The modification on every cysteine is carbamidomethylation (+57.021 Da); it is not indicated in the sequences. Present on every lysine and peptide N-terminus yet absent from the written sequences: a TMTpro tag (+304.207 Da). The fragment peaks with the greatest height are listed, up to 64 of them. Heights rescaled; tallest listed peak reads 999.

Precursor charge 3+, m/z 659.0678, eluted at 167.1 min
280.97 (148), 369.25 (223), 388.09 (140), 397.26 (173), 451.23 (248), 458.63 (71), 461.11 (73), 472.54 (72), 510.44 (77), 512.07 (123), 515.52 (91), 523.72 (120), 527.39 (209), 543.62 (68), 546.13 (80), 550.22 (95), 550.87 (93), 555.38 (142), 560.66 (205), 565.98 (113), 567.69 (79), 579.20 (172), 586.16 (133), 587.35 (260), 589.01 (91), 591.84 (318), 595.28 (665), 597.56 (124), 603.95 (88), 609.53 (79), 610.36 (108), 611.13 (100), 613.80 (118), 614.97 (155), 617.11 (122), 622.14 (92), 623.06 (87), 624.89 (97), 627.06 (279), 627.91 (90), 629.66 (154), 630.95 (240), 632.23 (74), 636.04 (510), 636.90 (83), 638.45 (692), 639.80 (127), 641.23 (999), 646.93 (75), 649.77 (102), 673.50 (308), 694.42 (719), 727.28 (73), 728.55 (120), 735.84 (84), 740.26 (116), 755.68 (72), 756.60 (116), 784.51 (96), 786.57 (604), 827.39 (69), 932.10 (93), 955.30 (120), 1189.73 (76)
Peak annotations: y3 +PPR (369.25) | y6 +PDL (694.42) | y7(2+) +V (397.26) | y11 (1189.73) | y11(2+) (595.28) | b4 (673.50) | b5 +L (786.57) | b8(2+) +PGI (527.39) | b9(2+) +E (591.84) | b10(2+) +V (641.23)
Matches: {"GVVLLPGIEVPDLPPR": 0.99}
Mods: only the fixed ones
Calculated monoisotopic mass: 1974.1838 Da
Explained intensity: 37%
Backbone bonds with an ion: 6 of 15
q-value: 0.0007
Organism: Homo sapiens
Precursor neutral mass: 1974.182 Da

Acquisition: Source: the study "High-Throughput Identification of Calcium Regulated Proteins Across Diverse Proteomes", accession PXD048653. Sample from Homo sapiens. HEK293T lysate mixed with EGTA, CaCl2, MgCl2 or both, heated 42-62 °C, soluble fraction collected; reduced, alkylated, SP3 cleanup, LysC/trypsin digestion, TMTpro labelling, fractionation; Orbitrap Eclipse LC-MS/MS. Sample conditions: strain: HEK293T; material: cell lysate, soluble fraction after heating; treatment: thermal gradient 42-62 °C (PISA); fraction: 2. Enzymatic digestion was performed using trypsin. Recorded with CID fragmentation (instrument: Orbitrap Eclipse). Fragment m/z values are accurate only to about 0.5.